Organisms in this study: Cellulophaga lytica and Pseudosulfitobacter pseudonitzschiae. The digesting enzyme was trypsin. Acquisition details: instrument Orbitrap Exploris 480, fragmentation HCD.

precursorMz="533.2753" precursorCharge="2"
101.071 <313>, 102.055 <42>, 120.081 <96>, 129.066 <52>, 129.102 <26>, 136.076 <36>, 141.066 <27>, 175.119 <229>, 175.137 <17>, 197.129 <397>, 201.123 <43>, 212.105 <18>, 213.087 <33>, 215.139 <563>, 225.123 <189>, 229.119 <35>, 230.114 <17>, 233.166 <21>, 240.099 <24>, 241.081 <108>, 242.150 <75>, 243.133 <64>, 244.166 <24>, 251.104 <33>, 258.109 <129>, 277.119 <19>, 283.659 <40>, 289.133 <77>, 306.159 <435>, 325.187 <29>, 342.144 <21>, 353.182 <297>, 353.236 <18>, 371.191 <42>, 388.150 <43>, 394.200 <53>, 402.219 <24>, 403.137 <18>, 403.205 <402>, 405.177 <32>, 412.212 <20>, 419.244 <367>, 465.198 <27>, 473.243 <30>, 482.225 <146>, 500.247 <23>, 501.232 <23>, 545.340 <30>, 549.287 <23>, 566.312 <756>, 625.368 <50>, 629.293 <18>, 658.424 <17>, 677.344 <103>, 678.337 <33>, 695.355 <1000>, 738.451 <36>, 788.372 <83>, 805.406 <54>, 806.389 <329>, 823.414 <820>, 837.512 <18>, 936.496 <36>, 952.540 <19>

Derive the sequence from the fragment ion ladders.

Taking the precursor at m/z 533.2753 with its charge of 2+, we get a neutral mass of 1064.536 Da.

The y series is read from the C-terminus and starts from water plus a proton (19.018):
y1 175.119: +156.101 = R
y2 306.159: +131.040 = M
y3 419.244: +113.085 = L/I
y4 566.312: +147.068 = F
y5 695.355: +129.043 = E
y6 823.414: +128.059 = Q
y7 936.496: +113.082 = L/I
MH+ minus the last y ion: 129.05 = E

With a proton (1.007) as the starting point, the b ladder from the N-terminus reads:
b2 243.133: +242.126 = a gap (could be E + L/I, or K + N, in either order)
b3 371.191: +128.058 = Q

Matched peptide: ELQEFIMR. Calculated mass: 1064.532 Da. The ladders do not distinguish L from I.

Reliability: very strong, 99%
Labelled peaks:
175.119,y1
306.159,y2
419.244,y3
566.312,y4
283.659,y4++
695.355,y5
823.414,y6
412.212,y6++
936.496,y7
243.133,b2
371.191,b3
289.133,y2-NH3
402.219,y3-NH3
549.287,y4-NH3
677.344,y5-H2O
805.406,y6-H2O
806.389,y6-NH3
403.205,y6-H2O++
225.123,b2-H2O
353.182,b3-H2O
482.225,b4-H2O
629.293,b5-H2O
102.055,a1
215.139,a2
230.114,internal QE-CO
240.099,internal QE-H2O
242.150,internal LQ
258.109,internal QE
277.119,internal EF
405.177,internal QEF
101.071,imm Q
120.081,imm F